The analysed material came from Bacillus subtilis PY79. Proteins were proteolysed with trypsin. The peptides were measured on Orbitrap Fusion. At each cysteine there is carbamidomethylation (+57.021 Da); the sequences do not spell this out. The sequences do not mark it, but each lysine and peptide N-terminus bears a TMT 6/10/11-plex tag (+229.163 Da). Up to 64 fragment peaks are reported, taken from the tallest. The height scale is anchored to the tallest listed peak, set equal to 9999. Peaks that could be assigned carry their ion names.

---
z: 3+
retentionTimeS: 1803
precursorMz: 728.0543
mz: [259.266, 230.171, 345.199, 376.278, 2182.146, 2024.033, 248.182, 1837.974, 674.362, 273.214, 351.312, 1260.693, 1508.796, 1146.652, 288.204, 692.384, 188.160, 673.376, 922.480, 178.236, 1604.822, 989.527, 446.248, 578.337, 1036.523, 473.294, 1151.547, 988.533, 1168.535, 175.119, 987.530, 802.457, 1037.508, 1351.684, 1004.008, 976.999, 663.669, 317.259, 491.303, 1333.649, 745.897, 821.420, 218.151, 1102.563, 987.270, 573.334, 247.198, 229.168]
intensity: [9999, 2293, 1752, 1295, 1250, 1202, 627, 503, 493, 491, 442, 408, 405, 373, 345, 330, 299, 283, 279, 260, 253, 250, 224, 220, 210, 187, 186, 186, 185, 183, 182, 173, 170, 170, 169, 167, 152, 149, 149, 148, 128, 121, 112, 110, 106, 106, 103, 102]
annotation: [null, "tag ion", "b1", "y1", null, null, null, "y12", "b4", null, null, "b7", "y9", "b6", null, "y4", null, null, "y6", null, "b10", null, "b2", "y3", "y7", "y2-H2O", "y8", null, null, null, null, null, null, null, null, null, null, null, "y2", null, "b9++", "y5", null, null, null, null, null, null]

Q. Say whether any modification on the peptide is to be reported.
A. Yes, this peptide has deamidation on N1.

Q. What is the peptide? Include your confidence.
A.
#1 N(+0.98)TLDKDNTENSDK [99%]

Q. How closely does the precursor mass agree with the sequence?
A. By calculation the m/z is 728.0529, which means an error of +1.9 ppm.